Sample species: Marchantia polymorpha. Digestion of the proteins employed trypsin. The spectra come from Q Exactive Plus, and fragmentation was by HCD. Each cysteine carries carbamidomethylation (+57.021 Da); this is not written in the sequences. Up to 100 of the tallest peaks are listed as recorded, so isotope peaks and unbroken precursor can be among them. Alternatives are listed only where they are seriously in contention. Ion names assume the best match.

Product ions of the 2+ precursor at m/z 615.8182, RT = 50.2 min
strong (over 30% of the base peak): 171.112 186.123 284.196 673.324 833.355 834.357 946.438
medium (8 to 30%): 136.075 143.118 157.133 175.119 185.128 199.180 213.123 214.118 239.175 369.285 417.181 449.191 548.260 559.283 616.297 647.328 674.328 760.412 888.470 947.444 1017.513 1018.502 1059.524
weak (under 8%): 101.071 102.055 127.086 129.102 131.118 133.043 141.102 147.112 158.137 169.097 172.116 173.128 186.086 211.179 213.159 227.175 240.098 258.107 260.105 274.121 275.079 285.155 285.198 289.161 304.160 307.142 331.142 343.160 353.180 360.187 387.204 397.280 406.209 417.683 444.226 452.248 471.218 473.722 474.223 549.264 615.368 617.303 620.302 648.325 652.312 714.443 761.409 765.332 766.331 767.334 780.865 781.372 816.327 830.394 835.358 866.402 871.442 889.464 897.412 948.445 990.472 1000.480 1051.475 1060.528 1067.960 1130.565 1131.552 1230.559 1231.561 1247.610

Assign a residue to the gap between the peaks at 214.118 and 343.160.
gap=129.042; residue=glutamate (E); residue mass=129.043

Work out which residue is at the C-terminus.
R = arginine.

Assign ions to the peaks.
175.119 y1 | 289.161 y2 | 449.191 y3 | 548.260 y4 | 647.328 y5 | 760.412 y6 | 888.470 y7 | 1017.513 y8 | 214.118 b2 | 343.160 b3 | 471.218 b4 | 871.442 y7-NH3 | 1000.480 y8-NH3 | 186.123 a2 | 101.071 imm. Q | 102.055 imm. E | 133.043 imm. C(cam) | 549.264 y4 iso1 | 648.325 y5 iso1 | 761.409 y6 iso1

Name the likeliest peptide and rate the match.
NVEQIVVCNR
Reliability: 99%
Could also be: none found

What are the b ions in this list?
b2, b3 and b4.

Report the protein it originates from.
WD40 repeat-containing protein SMU1 (Mp_4g04520, A0AAF6B6C4), residues 409 to 418; number of other genes with the same peptide: 1.